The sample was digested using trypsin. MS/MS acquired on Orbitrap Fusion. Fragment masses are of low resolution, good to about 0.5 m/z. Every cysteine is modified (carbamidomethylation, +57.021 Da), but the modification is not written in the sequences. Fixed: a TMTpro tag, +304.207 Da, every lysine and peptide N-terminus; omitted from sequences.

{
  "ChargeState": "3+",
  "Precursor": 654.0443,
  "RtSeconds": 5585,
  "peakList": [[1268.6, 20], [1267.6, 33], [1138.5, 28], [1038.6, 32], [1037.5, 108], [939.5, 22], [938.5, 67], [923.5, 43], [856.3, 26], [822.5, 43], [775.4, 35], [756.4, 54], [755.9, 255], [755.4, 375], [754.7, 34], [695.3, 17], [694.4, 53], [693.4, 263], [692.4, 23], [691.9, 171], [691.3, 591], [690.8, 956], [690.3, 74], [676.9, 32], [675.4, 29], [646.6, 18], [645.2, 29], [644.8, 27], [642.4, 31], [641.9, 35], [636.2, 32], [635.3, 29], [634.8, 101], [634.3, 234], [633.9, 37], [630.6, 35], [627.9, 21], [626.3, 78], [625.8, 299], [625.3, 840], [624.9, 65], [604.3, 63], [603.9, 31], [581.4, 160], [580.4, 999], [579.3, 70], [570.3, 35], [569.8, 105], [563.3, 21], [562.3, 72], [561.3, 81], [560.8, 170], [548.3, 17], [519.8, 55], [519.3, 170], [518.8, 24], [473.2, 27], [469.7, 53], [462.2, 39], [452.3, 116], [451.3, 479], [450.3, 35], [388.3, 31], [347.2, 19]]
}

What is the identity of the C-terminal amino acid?
That is lysine (K).

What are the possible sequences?
EVELYVTEIEK, probability 95%

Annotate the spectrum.
y1 (451.3), y2 (580.4), y3 (693.4), y4 (822.5), y5 (923.5), y5²⁺ (462.2), b4 (775.4), b5 (938.5), b5²⁺ (469.7), b6 (1037.5), b6²⁺ (519.3), b7 (1138.5), b7²⁺ (569.8), b8 (1267.6), b8²⁺ (634.8), b9²⁺ (690.8), b10²⁺ (755.4), y3-H2O (675.4), b7-H2O²⁺ (560.8), b8-H2O²⁺ (625.3), y1 isotope (452.3), y2 isotope (581.4), y3 isotope (694.4), b5 isotope (939.5), b6 isotope (1038.6), b8 isotope (1268.6)